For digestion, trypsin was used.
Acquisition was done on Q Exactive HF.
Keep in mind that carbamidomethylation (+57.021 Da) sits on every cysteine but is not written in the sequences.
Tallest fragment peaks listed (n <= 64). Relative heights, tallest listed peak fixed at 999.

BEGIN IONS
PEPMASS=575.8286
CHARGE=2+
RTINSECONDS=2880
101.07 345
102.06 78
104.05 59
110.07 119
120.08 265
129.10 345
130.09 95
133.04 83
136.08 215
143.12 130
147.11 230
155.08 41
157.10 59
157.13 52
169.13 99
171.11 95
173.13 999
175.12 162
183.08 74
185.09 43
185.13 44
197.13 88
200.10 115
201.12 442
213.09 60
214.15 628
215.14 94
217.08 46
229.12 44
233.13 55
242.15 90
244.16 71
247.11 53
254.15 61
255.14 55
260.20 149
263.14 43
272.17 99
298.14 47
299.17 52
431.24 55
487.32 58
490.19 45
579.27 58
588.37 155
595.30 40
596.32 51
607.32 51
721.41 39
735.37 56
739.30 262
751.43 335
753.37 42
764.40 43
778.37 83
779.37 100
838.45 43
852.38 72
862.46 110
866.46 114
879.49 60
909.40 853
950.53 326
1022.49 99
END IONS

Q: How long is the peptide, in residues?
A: Peptide length = 11 residues.

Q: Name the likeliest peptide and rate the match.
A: SIAQYTGGIIK (high, 99%)

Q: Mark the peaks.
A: y1 = 147.11, y2 = 260.20, y5 = 487.32, y5 2+ = 244.16, y6 = 588.37, y7 = 751.43, y8 = 879.49, y9 = 950.53, b2 = 201.12, b8 = 778.37, y1-H2O = 129.10, y1-NH3 = 130.09, y8-NH3 = 862.46, y8-H2O 2+ = 431.24, b3-H2O = 254.15, a2 = 173.13, immonium Q = 101.07, immonium Y = 136.08

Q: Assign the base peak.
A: The ion a2 accounts for m/z 173.13: the first 2 residues (SI), charge 1+, minus CO.